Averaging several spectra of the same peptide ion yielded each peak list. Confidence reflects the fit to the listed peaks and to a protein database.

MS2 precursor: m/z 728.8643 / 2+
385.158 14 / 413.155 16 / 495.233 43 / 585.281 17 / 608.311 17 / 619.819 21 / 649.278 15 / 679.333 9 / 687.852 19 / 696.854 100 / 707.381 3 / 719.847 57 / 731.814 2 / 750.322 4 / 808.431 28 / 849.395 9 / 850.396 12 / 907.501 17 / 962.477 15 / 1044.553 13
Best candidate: AM(+15.99)GHHVTVISSSSK (99%)
Modified residues: oxidation on M2
Calculated mass: 1455.7140 Da
Bonds covered: 7 of 13
Annotation:
m/z 385.158: a4
m/z 413.155: b4
m/z 495.233: y5
m/z 585.281: b6-CH4SO
m/z 608.311: y6
m/z 619.819: y12++
m/z 649.278: b6
m/z 696.854: p-CH4SO++
m/z 707.381: y7
m/z 719.847: p-H2O++
m/z 750.322: b7
m/z 808.431: y8
m/z 849.395: b8
m/z 907.501: y9
m/z 962.477: b9
m/z 1044.553: y10

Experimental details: Derived from Zea mays. Fragmentation used: CID.